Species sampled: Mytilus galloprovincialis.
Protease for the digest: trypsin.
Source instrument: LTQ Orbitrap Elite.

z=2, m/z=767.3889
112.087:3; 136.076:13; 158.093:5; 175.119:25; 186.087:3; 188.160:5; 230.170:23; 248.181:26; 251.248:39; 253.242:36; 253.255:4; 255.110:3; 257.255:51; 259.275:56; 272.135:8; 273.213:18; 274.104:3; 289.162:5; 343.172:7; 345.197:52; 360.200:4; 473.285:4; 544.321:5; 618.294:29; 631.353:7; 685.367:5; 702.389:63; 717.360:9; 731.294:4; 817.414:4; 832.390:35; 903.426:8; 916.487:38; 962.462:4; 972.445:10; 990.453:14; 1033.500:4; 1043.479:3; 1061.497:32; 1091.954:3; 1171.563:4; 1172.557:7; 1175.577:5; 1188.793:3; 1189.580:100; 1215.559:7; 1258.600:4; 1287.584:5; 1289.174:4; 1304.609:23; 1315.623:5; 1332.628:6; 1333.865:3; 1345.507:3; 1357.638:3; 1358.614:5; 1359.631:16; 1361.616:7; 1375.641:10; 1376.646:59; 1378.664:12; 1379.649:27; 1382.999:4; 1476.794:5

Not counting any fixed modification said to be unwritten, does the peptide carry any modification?
Yes, it carries a TMT 6/10/11-plex tag on the N-terminus and deamidation on N1.

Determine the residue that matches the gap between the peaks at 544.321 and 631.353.
Delta = 87.032; match: serine (S) (residue mass 87.032).

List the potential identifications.
(+229.16)-N(+0.98)GTDVDASALANR
Confidence in the match: 99%

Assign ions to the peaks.
y1 (175.119), y2 (289.162), y3 (360.200), y4 (473.285), y5 (544.321), y6 (631.353), y7 (702.389), y8 (817.414), y9 (916.487), y12 (1189.580), b1 (345.197), b4 (618.294), b5 (717.360), b6 (832.390), b7 (903.426), b8 (990.453), b9 (1061.497), y1-17 (158.093), y2-17 (272.135), y3-17 (343.172), y7-17 (685.367), y12-18 (1171.563), y12-17 (1172.557), b8-18 (972.445), b9-18 (1043.479), a8 (962.462), a9 (1033.500), int AN (186.087), int GTD (274.104), imm(R-17) (112.087), cleaved tag (230.170)

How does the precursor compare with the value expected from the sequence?
By calculation the m/z is 767.3890, which means an error of -0.1 ppm.